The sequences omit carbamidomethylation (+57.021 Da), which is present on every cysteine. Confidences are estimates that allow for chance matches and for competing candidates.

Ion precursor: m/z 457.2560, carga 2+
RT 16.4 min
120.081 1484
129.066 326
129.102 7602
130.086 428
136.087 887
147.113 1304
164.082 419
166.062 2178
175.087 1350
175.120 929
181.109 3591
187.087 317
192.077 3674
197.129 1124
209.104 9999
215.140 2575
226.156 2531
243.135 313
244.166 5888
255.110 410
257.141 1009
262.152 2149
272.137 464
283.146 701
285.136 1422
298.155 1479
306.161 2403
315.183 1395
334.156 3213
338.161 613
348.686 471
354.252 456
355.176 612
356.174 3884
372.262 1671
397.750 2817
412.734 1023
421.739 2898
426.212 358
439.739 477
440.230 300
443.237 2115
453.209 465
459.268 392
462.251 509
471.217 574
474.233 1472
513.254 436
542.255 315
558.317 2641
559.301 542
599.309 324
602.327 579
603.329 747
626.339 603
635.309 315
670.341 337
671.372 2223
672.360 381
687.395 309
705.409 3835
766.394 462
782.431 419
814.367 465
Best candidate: AHFWKPK [near certain]
Precursor mass error: +0.5 ppm | Matched intensity: 50% | Bonds covered: 6 of 6 | Observed mass: 912.497 Da
Matched peaks: immonium F (120.081) | y1-H2O (129.102) | y1-NH3 (130.086) | y1 (147.113) | a2 (181.109) | b2 (209.104) | y2-H2O (226.156) | y2 (244.166) | b3-H2O (338.161) | y3-H2O (354.252) | b3 (356.174) | y3 (372.262) | y6 2+ (421.739) | FWK internal (462.251) | HFW internal (471.217) | b4 (542.255) | FWKP internal (559.301) | HFWK internal (599.309) | b5 (670.341) | y5 (705.409)

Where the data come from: The sample is from Mus musculus. Recorded for this sample: material: liver; extract: carbamyl-lysine peptide immunoenrichment. Proteins were proteolysed with trypsin. Setup: Orbitrap Fusion Lumos, HCD.